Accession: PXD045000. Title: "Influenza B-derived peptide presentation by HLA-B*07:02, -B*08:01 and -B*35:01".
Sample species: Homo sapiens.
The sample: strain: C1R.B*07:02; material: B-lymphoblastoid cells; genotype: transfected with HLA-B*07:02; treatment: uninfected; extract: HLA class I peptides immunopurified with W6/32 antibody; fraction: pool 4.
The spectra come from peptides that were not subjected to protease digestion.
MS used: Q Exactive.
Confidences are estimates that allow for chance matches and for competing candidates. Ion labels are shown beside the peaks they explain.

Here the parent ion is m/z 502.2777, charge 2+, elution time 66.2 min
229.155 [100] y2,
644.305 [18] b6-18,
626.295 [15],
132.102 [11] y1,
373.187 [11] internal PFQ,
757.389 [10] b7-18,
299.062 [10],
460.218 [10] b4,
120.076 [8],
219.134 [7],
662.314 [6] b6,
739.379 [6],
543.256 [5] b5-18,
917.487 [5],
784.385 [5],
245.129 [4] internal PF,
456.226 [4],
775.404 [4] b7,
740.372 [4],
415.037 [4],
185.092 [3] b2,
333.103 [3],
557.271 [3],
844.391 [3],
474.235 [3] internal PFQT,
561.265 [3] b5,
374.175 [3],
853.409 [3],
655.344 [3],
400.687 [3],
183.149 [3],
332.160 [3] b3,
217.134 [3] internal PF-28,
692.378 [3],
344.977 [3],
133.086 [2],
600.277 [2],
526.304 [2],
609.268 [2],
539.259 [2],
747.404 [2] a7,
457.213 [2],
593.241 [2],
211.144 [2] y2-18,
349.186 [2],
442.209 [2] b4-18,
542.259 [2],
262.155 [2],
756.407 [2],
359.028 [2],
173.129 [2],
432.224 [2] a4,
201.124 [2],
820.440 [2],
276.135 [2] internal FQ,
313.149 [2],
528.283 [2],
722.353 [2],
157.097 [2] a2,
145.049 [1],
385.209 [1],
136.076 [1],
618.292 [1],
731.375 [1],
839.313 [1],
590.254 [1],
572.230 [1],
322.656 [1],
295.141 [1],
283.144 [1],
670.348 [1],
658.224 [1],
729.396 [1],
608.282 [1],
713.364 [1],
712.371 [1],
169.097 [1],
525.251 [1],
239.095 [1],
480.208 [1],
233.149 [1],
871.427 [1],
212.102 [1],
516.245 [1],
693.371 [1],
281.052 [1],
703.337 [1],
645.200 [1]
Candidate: SPFQTTIPL [99%]
Error: +2.2 ppm; Matched intensity: 55%; Backbone bonds with an ion: 7 of 8; Taxon: Homo sapiens; Precursor neutral mass: 1002.541 Da; Order taken from the database: S1-P2